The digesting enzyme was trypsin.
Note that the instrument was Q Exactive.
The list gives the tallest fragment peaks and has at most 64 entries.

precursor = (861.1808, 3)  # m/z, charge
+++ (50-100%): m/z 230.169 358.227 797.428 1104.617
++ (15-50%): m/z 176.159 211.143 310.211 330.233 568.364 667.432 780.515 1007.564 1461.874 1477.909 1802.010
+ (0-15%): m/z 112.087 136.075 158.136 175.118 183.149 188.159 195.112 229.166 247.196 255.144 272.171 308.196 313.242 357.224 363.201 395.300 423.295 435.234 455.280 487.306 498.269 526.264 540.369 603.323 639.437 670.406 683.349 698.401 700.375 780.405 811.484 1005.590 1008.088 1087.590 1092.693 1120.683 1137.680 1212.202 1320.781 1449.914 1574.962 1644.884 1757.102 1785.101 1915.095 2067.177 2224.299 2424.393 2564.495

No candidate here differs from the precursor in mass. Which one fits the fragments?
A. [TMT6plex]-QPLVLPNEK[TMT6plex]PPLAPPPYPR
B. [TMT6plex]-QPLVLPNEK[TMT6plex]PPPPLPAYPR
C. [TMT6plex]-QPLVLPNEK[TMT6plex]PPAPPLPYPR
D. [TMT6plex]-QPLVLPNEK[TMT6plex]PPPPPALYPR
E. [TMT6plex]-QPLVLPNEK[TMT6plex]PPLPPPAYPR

E, [TMT6plex]-QPLVLPNEK[TMT6plex]PPLPPPAYPR.

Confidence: 99%
Assigned peaks: [(112.09, "Imm-R-NH3"), (136.08, "Imm-Y"), (175.12, "y1"), (183.15, "int(PL-CO)"), (195.11, "int(PP)"), (211.14, "int(PL)"), (230.17, "tag ion"), (255.14, "y2-NH3"), (272.17, "y2"), (308.20, "int(PPL)"), (310.21, "int(PLV)"), (330.23, "a1"), (358.23, "b1"), (363.20, "int(PPPA)"), (423.30, "int(PLVL)"), (435.23, "y3"), (455.28, "b2"), (487.31, "int(EK[TMT6plex])"), (526.26, "int(PPPAY)"), (540.37, "a3"), (568.36, "b3"), (603.32, "y5"), (639.44, "a4"), (667.43, "b4"), (683.35, "y6-NH3"), (698.40, "int(PNEK[TMT6plex])"), (700.38, "y6"), (780.41, "y7-NH3"), (780.52, "b5"), (797.43, "y7"), (1007.56, "y9"), (1087.59, "y10-NH3"), (1104.62, "y10"), (1449.91, "a9"), (1461.87, "y11"), (1477.91, "b9"), (1574.96, "b10"), (1757.10, "a12"), (1785.10, "b12"), (1802.01, "y14"), (1915.10, "y15"), (2224.30, "y18")]